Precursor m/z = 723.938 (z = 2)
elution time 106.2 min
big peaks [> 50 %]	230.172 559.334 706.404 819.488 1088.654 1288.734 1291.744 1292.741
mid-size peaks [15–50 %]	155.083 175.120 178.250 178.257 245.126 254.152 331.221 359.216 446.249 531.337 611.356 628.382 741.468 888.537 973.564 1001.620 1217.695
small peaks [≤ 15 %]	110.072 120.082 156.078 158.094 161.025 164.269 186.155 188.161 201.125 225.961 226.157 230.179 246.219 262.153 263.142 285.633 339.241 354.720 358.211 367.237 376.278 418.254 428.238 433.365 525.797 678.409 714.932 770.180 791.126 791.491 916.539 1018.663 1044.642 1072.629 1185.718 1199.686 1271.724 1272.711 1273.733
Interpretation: [TMT6plex]-ESIFLPGVLSR - 99%
Formula: C64[13C]4H112N15[15N]O18
Monoisotopic mass: 1445.8445 Da
Intensity explained: 69%
Protein's organism: Desulfitobacterium hafniense
Order not shown by the fragments: none
Ions assigned: y1 175.120 | y2 262.153 | y6 628.382 | y7 741.468 | y8 888.537 | y9 1001.620 | y10 1088.654 | b1 359.216 | b2 446.249 | b3 559.334 | b4 706.404 | b5 819.488 | b6 916.539 | b7 973.564 | b8 1072.629 | b9 1185.718 | y1-NH3 158.094 | y2-NH3 245.126 | y3-NH3 358.211 | y6-NH3 611.356 | b2-H2O 428.238 | a1 331.221 | a2 418.254 | a3 531.337 | a4 678.409 | a5 791.491 | a8 1044.642 | precursor-H2O 2+ 714.932 | int(PG) 155.083 | int(SI) 201.125 | int(PGV) 254.152 | int(LPGV) 367.237 | imm. F 120.082 | cleaved tag 230.172

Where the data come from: Source organism: Desulfitobacterium hafniense DCB-2. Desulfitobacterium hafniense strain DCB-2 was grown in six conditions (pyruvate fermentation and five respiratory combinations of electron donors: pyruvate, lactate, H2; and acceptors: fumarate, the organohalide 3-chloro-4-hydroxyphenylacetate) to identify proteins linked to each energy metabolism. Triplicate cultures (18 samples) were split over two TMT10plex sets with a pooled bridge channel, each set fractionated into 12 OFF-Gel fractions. Sample conditions: strain: DCB-2; material: cells; extract: OFF-Gel peptide fraction; fraction: 05. Proteins were proteolysed with trypsin. Spectra from Orbitrap Fusion Lumos, fragmentation method HCD.